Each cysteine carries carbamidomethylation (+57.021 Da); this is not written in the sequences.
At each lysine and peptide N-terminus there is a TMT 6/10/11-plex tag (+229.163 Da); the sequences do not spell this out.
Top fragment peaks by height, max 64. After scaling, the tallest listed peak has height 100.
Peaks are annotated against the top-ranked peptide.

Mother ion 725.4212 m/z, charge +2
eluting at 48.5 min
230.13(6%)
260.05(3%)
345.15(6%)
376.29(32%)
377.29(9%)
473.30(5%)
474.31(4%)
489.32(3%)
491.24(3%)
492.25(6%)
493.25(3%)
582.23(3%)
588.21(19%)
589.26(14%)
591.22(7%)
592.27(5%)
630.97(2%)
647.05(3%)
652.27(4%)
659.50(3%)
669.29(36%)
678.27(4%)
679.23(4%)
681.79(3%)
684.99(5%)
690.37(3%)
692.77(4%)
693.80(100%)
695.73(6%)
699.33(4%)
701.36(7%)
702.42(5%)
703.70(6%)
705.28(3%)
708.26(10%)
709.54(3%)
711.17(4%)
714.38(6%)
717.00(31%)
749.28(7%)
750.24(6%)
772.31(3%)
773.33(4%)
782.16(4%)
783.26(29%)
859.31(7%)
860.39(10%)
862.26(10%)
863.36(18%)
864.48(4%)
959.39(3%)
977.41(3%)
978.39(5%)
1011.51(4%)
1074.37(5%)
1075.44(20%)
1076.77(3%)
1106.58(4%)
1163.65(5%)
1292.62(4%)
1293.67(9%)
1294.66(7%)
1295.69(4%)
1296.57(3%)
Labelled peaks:
y1 +K 376.29
y2 +D 491.24
y3 +P 588.21
y4 +L 701.36
y5 +A 772.31
y6 +S 859.31
b1 +D 345.15
b2 +F 492.25
b3 +V 591.22
b4 +S 678.27
b5 +A 749.28
b6 +L 862.26
b7 +P 959.39
b8 +D 1074.37
y1 isotope 377.29
Proposed peptide: DFVSALPDK 99%
Elemental formula: C61[13C]8H110N12[15N]2O19
Theoretical neutral mass: 1448.8281 Da
Share of listed intensity explained: 23%
Bonds covered: 8 of 8
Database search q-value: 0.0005
Order taken from the database: none

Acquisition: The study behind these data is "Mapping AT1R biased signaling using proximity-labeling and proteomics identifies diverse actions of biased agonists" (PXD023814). organism=Homo sapiens. Conditions of this sample: material: cells (streptavidin-enriched proximity-labeled proteins); genotype: doxycycline-inducible AT1R-APEX overexpression; extract: biotin-streptavidin enrichment; method: TMT multiplexed labeling, Orbitrap. Proteins were cut into peptides with trypsin. Spectra were acquired by CID fragmentation. Fragment m/z values are accurate only to about 0.5.